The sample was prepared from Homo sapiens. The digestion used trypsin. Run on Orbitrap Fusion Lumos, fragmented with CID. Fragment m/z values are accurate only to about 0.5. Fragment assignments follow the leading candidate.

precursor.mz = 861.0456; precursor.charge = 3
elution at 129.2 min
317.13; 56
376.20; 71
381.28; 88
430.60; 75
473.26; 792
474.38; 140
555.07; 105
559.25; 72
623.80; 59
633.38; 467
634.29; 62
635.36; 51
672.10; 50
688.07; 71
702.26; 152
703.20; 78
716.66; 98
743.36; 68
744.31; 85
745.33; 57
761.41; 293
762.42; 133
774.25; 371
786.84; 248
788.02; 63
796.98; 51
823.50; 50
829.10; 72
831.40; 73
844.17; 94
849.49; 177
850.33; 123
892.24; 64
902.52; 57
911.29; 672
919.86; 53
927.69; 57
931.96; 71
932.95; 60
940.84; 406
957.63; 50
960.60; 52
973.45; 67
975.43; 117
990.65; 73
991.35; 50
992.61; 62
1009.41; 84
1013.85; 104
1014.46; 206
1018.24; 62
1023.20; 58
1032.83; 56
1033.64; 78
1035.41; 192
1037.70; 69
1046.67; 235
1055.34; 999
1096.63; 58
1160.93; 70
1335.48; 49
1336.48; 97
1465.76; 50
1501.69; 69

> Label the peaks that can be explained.
376.20 y_1 +K(tmt)
473.26 y_2 +P
633.38 y_3 +C(cam)
761.41 y_4 +Q
381.28 y_4++
623.80 y_8++
716.66 y_9++ +W
774.25 y_10++ +N
940.84 y_13++ +FGE
1014.46 y_14++ +F
555.07 b_4
702.26 b_5 +F
849.49 b_6 +F
1035.41 b_8 +GE
1335.48 b_10 +NW
911.29 b_14++
1055.34 b_16++ +QC(cam)
743.36 y_4-H2O
744.31 y_4-NH3
831.40 b_6-H2O
474.38 y_2 isotope
634.29 y_3 isotope
703.20 b_5 isotope
762.42 y_4 isotope
850.33 b_6 isotope

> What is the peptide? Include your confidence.
DM(ox)EYFFGENWEEQVQC(cam)PK(tmt)
Posterior probability: 99%
Also possible: none

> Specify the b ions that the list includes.
b4, b5, b6, b8, b10, b14 and b16.

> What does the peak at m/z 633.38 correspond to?
The peak at m/z 633.38 is the ion y_3, which here means the last 3 residues (CPK), charge 1+.

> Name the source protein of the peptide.
Heme oxygenase 2 (HMOX2, P30519), residues 112 to 129.